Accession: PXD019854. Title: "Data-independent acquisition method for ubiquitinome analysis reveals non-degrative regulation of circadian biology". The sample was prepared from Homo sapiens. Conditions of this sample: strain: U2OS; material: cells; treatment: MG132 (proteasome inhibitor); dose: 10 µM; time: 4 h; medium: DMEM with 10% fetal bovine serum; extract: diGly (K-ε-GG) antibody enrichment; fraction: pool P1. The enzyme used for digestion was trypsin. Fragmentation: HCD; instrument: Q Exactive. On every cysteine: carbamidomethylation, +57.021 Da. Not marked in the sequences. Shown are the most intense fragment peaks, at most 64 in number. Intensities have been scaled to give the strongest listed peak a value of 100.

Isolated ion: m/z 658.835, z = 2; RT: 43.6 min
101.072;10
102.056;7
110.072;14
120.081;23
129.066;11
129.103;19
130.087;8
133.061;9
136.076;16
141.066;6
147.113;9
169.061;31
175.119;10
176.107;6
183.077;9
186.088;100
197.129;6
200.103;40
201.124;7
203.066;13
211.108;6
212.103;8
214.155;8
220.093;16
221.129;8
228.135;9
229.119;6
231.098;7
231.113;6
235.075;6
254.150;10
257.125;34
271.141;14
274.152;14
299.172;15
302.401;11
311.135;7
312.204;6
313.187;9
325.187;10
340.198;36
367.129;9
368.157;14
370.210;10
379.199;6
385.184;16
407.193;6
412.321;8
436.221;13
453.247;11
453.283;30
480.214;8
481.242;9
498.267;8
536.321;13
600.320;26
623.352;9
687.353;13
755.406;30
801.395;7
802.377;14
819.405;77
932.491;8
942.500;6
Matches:
1. GQAQIPK[GG]LM[Oxidation]SN - near certain
Elemental formula: C54H93N17O19S
Matched intensity: 52%
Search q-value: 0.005
From protein: 5'-3' exoribonuclease 2 (XRN2, Q9H0D6)
Cleavage: one end was not made by the enzyme
Order taken from the database: G1-Q2, P6-K7
Peak labels:
133.061 → y1
220.093 → y2
367.129 → y3
480.214 → y4
819.405 → y6
932.491 → y7
186.088 → b2
257.125 → b3
385.184 → b4
498.267 → b5
203.066 → y2-NH3
755.406 → y6-CH4SO
801.395 → y6-H2O
802.377 → y6-NH3
169.061 → b2-NH3
368.157 → b4-NH3
481.242 → b5-NH3
313.187 → int AQI
453.283 → int IPK[GG]
600.320 → int PK[GG]LM[Oxidation]
687.353 → int PK[GG]LM[Oxidation]S
101.072 → Q immonium